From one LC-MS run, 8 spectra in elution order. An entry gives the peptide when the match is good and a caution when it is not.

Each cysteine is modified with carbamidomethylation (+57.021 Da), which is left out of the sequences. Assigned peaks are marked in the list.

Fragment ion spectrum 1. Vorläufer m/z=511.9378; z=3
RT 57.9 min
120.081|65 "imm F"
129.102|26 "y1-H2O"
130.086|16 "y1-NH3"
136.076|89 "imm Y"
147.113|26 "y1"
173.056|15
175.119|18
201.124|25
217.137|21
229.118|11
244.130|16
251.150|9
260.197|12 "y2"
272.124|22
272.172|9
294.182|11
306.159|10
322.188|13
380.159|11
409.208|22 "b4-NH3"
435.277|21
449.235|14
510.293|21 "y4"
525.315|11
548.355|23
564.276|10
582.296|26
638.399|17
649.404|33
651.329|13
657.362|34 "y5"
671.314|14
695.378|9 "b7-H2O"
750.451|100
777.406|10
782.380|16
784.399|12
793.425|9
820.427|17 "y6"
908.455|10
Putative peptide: QPISSSLYFSYLK as its M+1 isotope [90%]
Elemental formula: C73H109N15O21; Calculated mass: 1531.7922 Da; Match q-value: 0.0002; Protein's organism: Psylliodes chrysocephalus

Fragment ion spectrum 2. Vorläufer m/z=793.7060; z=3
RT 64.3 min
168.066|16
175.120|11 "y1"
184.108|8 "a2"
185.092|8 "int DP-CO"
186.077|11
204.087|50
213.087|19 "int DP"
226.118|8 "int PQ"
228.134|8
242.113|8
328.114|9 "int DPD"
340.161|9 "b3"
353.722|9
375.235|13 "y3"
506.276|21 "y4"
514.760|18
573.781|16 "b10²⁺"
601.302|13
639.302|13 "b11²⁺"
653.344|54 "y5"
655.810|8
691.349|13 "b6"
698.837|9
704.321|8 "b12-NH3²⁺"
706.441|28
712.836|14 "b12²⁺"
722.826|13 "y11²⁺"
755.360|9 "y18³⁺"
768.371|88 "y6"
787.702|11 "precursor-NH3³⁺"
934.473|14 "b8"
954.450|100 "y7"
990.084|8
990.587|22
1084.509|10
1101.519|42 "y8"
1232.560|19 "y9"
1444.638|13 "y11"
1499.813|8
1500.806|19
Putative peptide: NPQTHLKDPDMFWDFMSLR as its M+1 isotope [99%]
Elemental formula: C107H156N28O30S2; Calculated mass: 2377.0984 Da; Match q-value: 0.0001; Protein's organism: Psylliodes chrysocephalus

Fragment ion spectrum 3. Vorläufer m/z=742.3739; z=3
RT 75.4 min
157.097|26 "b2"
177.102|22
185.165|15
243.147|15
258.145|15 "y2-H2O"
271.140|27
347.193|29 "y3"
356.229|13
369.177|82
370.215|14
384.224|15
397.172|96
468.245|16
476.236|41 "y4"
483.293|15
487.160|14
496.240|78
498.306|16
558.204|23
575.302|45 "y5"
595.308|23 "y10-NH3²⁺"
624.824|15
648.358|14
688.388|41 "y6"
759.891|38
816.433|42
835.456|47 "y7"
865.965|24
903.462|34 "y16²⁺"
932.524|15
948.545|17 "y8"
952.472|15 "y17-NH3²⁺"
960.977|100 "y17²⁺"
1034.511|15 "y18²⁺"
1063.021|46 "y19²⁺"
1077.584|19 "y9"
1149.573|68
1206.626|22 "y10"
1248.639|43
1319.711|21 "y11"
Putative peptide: VGFN(+0.98)GGDEKLEELFLVEAEK as its M+1 isotope [90%]
Elemental formula: C100H154N22O35; Calculated mass: 2223.0947 Da; Protein's organism: Psylliodes chrysocephalus

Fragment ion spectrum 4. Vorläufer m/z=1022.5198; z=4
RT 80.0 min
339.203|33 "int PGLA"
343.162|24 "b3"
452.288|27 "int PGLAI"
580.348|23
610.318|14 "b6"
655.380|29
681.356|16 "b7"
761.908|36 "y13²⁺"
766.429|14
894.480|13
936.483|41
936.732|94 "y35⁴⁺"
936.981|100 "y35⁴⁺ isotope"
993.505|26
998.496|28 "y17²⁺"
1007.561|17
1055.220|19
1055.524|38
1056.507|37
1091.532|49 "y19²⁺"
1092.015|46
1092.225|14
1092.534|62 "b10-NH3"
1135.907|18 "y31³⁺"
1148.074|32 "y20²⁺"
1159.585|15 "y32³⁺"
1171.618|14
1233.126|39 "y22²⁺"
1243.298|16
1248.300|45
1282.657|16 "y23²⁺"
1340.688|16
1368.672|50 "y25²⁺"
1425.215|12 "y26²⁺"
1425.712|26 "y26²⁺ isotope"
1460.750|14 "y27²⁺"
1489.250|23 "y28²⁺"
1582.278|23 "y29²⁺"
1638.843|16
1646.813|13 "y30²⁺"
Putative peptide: DNLPGLAIQ(+0.98)WGAIGDVGLLADTQEDHRELEVGGTLQQR as its M+1 isotope [75%] / DNLPGLAIQWGAIGDVGLLADTQEDHRELEVGGTLQQR as its M+2 isotope [15%]
A deamidated peptide is hard to tell from a heavier isotope of the unmodified one.
Protein's organism: Psylliodes chrysocephalus

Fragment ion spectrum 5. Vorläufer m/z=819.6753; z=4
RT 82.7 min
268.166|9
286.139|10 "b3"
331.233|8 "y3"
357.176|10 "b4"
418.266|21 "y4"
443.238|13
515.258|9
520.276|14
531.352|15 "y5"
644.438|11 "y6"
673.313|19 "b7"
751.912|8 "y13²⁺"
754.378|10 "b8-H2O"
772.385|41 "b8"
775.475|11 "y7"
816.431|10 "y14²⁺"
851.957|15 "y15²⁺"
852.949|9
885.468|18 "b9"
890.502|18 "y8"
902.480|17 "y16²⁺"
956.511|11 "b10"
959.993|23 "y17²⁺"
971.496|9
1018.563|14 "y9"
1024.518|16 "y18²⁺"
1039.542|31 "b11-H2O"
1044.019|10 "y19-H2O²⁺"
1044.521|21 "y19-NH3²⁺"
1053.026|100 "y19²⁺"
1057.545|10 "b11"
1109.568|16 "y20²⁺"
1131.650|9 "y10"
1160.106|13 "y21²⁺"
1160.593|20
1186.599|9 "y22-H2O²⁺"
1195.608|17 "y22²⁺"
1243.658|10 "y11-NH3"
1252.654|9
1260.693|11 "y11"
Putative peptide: VGEASTQVLATIGEDTAENKELQDMLLSLAK as its M+1 isotope [99%]
Elemental formula: C139H236N36O52S; Calculated mass: 3273.6650 Da; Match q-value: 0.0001; Protein's organism: Psylliodes chrysocephalus

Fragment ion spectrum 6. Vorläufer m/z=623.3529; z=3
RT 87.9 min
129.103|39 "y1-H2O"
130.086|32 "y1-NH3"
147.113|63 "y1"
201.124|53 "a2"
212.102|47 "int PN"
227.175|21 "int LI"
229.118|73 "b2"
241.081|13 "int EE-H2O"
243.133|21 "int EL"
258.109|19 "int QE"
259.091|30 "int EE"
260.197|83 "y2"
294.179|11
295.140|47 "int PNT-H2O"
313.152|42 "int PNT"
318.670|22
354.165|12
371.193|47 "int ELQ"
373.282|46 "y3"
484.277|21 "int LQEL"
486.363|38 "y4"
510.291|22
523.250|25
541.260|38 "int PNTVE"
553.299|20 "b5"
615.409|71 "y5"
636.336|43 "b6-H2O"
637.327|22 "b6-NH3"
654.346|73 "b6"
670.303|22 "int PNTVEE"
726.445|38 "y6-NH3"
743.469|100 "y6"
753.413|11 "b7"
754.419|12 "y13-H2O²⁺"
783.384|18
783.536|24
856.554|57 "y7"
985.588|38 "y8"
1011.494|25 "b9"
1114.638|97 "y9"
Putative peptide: IDLPNTVEELQELILK as its M+1 isotope [99%]
Elemental formula: C84H143N19O28; Calculated mass: 1866.0350 Da; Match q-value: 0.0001; Protein's organism: Psylliodes chrysocephalus

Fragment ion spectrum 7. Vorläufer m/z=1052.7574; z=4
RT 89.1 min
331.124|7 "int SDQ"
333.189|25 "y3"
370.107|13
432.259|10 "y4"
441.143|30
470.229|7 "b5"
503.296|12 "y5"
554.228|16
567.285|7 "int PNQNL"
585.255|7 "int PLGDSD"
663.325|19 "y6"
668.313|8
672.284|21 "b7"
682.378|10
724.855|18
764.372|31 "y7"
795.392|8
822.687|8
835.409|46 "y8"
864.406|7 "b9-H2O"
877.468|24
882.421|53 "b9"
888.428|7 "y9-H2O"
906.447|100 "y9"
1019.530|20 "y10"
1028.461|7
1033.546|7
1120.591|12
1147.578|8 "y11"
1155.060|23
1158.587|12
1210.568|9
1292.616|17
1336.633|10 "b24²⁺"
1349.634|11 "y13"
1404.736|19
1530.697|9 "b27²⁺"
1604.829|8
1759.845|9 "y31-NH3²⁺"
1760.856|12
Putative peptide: SPLGDSDPIPNQNLVEYVFKDVDEWSDQIAATCAVTGR as its M+1 isotope [90%]
Elemental formula: C183H280N48O64S; Calculated mass: 4205.9852 Da; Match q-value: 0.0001; Protein's organism: Psylliodes chrysocephalus

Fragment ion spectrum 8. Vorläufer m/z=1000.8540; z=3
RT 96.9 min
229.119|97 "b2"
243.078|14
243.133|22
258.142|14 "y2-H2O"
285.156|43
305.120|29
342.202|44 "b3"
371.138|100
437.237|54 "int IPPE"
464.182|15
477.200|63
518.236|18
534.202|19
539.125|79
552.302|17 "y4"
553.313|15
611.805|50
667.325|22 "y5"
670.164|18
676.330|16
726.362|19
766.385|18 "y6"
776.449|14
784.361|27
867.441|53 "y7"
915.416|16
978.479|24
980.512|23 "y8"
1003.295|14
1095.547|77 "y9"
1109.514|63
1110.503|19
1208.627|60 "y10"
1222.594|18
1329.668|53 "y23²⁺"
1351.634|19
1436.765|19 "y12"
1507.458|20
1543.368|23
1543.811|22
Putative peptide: DLIPPEIPVSEEMIEVIDLTVDYIEK as its M+1 isotope [90%]
Elemental formula: C136H219N27O46S; Calculated mass: 2998.5348 Da; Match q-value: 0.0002; Protein's organism: Psylliodes chrysocephalus

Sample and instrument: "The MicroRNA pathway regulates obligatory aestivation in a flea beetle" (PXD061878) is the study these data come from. The sample material stems from Psylliodes chrysocephalus. The sample: material: whole body, adult females (pool of 4). The proteins underwent trypsin digestion. Peptides were fragmented with HCD and the spectra were recorded on Q Exactive.